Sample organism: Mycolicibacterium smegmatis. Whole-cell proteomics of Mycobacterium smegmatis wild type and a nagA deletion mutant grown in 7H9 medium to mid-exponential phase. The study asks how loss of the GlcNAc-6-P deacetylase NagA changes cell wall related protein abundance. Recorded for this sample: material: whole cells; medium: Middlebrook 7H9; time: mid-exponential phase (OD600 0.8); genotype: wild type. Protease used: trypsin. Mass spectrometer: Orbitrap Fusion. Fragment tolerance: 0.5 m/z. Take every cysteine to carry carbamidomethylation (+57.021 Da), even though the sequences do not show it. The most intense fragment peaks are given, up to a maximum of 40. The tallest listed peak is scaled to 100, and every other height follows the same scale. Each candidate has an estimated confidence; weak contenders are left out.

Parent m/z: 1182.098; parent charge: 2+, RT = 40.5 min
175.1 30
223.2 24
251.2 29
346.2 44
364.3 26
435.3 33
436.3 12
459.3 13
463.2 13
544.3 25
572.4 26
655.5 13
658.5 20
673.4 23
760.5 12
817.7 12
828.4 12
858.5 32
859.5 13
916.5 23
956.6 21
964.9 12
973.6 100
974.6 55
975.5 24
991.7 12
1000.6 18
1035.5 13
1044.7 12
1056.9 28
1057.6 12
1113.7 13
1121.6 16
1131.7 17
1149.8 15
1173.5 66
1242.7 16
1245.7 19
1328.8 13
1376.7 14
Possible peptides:
  HLLAHTSGVAMNSADTVAQVGQR [near certain]
Elemental formula: C98H163N33O33S; Theoretical neutral mass: 2362.1812 Da; Cleavages seen: 16 of 22; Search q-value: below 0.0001
Fragment annotation:
973.6 y9
1173.5 precursor-18^2
974.6 y9+i
346.2 b3-18
435.3 b4
858.5 y8
175.1 y1
251.2 b2
364.3 b3
572.4 b5
544.3 a5
223.2 a2
916.5 b9
673.4 b6
658.5 y6
1245.7 y12
1000.6 y20^2
1131.7 y11
1376.7 y13
859.5 y8+i
655.5 b6-18
459.3 y4
1113.7 y22^2 or y11-18
760.5 b7
991.7 y20-18^2
1044.7 y10
436.3 b4+i